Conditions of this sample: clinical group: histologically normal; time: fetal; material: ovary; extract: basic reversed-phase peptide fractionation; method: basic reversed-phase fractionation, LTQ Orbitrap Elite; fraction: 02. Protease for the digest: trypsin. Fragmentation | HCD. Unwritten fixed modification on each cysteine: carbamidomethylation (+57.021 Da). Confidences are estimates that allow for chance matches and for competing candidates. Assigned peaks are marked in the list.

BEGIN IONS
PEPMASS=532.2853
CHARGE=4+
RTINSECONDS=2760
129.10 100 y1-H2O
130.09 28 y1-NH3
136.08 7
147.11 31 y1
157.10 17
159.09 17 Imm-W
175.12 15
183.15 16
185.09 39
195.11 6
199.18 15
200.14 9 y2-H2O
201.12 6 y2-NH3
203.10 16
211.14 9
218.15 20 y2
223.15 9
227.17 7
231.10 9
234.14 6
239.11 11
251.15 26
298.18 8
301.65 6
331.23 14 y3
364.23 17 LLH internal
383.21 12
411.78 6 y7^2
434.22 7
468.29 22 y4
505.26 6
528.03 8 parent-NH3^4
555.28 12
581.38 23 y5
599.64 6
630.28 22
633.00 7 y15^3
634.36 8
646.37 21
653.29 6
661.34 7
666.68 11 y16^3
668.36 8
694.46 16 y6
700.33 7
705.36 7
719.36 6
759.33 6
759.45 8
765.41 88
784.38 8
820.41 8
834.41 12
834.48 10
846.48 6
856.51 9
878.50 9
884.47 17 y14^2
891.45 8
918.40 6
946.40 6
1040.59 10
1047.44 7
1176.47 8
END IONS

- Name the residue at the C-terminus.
  K (lysine).

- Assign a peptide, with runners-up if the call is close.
  KTEWSREEEEKLLHLAK, 99%

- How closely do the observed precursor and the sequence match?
  Calc. m/z 532.2865, error -2.2 ppm.